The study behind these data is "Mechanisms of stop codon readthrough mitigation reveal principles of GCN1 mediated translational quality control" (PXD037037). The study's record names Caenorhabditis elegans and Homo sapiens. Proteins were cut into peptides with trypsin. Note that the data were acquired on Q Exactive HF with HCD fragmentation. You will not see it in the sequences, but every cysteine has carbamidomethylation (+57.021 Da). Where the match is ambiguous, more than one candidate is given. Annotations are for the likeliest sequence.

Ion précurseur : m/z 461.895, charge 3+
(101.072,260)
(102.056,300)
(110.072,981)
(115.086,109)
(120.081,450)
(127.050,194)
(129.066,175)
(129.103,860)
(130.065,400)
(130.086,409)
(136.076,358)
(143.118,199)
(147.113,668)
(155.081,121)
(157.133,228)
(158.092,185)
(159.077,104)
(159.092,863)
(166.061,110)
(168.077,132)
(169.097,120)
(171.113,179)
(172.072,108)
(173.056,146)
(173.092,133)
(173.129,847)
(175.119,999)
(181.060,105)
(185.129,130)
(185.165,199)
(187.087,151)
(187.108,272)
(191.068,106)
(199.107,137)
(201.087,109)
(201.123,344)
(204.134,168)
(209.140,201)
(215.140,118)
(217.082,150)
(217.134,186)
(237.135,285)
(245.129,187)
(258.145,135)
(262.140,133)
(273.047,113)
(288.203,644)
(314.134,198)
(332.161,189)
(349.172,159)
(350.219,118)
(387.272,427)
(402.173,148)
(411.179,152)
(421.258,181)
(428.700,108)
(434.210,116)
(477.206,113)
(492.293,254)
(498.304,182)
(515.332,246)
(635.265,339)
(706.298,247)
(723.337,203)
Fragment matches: 147.113 (y(1) +K), 262.140 (y(2) +D), 349.172 (y(3) +S), 635.265 (y(6) +GND), 706.298 (y(7) +A), 237.135 (b(2) +HV), 350.219 (b(3) +I), 421.258 (b(4) +A), 492.293 (b(5) +A), 129.103 (y(1)-H2O), 130.086 (y(1)-NH3), 209.140 (a(2)), 110.072 (H immonium), 159.092 (W immonium)
Match: HVIAAWAGNDSDK
Probability: 99%
PTMs: none
Calculated mass: 1382.6579 Da
Share of listed intensity explained: 34%
Cleavages seen: 9 of 12
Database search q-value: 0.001
From protein: MaoC-like domain-containing protein (maoc-1, Q19058)
Protein's organism: Caenorhabditis elegans
Order not shown by the fragments: H1-V2, G8-D10